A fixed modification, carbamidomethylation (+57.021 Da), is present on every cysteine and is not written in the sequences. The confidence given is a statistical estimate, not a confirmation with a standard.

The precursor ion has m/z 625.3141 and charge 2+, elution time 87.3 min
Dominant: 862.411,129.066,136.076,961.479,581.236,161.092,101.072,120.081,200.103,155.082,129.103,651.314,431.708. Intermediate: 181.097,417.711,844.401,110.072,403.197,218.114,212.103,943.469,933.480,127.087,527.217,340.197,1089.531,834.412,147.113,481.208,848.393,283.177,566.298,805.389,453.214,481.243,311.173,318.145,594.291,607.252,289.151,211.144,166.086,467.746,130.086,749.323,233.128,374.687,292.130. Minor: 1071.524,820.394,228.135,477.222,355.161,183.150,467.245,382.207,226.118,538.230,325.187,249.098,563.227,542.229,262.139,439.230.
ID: LPYGYGPGGVAGAA
Confidence: very strong, 99%
Modified residues: none; Elemental formula: C58H84N14O17; Theoretical neutral mass: 1248.6139 Da; Bond coverage: 8 of 13; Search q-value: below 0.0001; Protein's organism: Homo sapiens; Neutral mass: 1248.614 Da
Fragment assignments:
862.411 → b(9)
136.076 → imm. Y
961.479 → b(10)
161.092 → y(2)
200.103 → y(3)-H2O
651.314 → b(6)
844.401 → b(9)-H2O
218.114 → y(3)
212.103 → GPG internal
943.469 → b(10)-H2O
933.480 → a(10)
1089.531 → b(12)
834.412 → a(9)
481.208 → PYGY internal
566.298 → a(5)
805.389 → b(8)
311.173 → PGGV internal
318.145 → PYG internal
594.291 → b(5)
289.151 → y(4)
211.144 → b(2)
1071.524 → b(12)-H2O
228.135 → GVA internal
183.150 → a(2)
382.207 → PGGVA internal
538.230 → PYGYG internal
439.230 → PGGVAG internal

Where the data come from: Organism(s): Homo sapiens. Experimental condition: material: brain microvessels; extract: tryptic peptides (FASP). Peptides were produced with trypsin as the protease. Spectra from Q Exactive HF, fragmentation method HCD.